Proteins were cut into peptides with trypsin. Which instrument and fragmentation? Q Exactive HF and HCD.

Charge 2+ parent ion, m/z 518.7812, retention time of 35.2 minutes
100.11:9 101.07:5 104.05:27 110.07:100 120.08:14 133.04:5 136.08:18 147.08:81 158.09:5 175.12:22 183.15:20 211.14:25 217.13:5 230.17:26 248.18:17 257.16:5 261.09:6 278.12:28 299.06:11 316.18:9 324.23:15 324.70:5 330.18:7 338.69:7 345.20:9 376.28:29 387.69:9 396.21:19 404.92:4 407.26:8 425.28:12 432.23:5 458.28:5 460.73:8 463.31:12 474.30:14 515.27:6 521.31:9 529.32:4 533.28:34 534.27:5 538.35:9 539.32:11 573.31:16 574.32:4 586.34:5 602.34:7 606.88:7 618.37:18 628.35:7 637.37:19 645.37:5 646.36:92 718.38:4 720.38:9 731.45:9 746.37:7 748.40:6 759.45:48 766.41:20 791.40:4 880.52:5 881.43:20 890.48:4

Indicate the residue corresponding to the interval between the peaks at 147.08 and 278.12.
Delta = 131.04; match: methionine (M) (residue mass 131.04).

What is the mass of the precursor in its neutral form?
1035.548 Da, from (m/z − 1.00728) × 2.

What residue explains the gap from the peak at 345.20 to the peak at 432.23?
Observed 87.03, residue mass 87.03, matched to serine (S).

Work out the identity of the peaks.
  101.07 immonium Q
  104.05 immonium M
  147.08 y1
  230.17 cleaved tag
  261.09 y2-NH3
  278.12 y2
  345.20 b1
  432.23 b2
  515.27 b3-H2O
  533.28 b3
  618.37 a4
  628.35 b4-H2O
  646.36 b4
  731.45 a5
  759.45 b5
  890.48 b6

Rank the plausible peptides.
(tmt)-DSTLIMQ (confidence 99%)

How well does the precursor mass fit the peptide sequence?
The expected m/z is 518.7809, making the error +0.5 ppm.

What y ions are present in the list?
y1 and y2.

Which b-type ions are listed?
b1, b2, b3, b4, b5 and b6.

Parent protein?
14-3-3 protein epsilon (Ywhae, P62260), residues 216 to 222 (other genes whose proteins hold it: 7).